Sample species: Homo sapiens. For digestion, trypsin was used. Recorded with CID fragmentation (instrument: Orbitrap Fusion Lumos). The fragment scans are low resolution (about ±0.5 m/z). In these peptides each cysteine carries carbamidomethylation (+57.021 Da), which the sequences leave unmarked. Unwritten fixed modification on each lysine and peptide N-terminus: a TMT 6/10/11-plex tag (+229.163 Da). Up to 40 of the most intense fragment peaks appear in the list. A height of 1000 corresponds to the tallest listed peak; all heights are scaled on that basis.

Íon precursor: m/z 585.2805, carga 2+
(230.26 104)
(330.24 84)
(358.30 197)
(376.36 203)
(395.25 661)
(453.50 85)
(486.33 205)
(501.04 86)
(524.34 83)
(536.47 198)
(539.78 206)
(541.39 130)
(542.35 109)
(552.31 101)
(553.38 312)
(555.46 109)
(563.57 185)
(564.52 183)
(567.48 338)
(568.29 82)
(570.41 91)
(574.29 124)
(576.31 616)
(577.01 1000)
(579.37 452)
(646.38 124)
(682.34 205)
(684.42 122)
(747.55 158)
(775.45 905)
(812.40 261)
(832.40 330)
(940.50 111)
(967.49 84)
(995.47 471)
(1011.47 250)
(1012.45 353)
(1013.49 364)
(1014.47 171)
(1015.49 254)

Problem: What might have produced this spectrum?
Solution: {"QQCEGYR": 0.99}

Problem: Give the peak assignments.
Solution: 330.24 = a1+, 358.30 = b1+, 395.25 = y3+, 486.33 = b2+, 524.34 = y4+, 576.31 = prec-H2O++, 646.38 = b3+, 684.42 = y5+, 775.45 = b4+, 812.40 = y6+, 832.40 = b5+, 967.49 = a6+, 995.47 = b6+

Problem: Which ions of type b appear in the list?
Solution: b1, b2, b3, b4, b5 and b6.

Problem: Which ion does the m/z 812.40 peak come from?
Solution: m/z 812.40 represents y6+, namely the last 6 residues (QCEGYR), charge 1+.

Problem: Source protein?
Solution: MICAL-like protein 2 (MICALL2, Q8IY33), residues 13 to 19.

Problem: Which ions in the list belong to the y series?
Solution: y3, y4, y5 and y6.